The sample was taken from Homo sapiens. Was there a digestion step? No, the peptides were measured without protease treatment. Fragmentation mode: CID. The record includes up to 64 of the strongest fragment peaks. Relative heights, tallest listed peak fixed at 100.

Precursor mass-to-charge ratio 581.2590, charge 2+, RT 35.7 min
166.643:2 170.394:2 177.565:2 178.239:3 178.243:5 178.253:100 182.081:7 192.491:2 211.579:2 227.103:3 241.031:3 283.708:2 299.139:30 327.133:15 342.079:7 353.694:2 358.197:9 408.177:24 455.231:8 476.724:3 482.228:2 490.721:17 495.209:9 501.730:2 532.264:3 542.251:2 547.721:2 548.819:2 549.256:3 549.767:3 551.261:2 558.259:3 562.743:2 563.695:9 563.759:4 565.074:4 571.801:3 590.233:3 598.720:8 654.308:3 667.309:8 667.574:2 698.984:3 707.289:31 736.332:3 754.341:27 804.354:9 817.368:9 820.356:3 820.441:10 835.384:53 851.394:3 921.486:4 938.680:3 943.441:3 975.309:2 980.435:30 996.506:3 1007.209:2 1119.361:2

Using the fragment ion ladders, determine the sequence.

The precursor at m/z 581.2590, charge 2+, has a neutral mass of 1160.503 Da.

y ions, from the C-terminus, starting at water plus a proton (19.018):
y1 182.081: +163.063 = Y
y3 408.177: +226.096 = a gap (could be E + P, in either order)
y4 495.209: +87.032 = S
y6 707.289: +212.080 = a gap (could be D + P, in either order)
y7 835.384: +128.095 = K
Last y ion to whole peptide (MH+): 326.13 = maybe Y + Y

b ladder, starting at 1.007 for a proton, read from the N-terminus:
b2 327.133: +326.126 = maybe Y + Y
b3 455.231: +128.098 = K
b5 667.309: +212.078 = a gap (could be D + P, in either order)
b6 754.341: +87.032 = S
b7 851.394: +97.053 = P
b8 980.435: +129.041 = E
MH+ - H2O - last b ion: 163.07 = Y

Putting the steps together: <326.126>K<212.078>SPEY. This is not a full sequence.

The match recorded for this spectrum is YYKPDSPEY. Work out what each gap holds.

- YY: calculated 326.127, observed 326.126
- PD: calculated 212.080, observed 212.078
Calculated mass 1160.503 Da; observed 1160.503 Da.

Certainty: confident
Fragment assignments: {"y7+": 835.38, "y6+": 707.29, "b8+": 980.44, "a2+": 299.14, "b6+": 754.34, "y3+": 408.18, "b8++": 490.72, "b2+": 327.13, "y4+": 495.21, "y7-H2O+": 817.37, "b5+": 667.31, "b3+": 455.23, "y1+": 182.08, "int. PE": 227.10, "b6-H2O+": 736.33, "b7+": 851.39}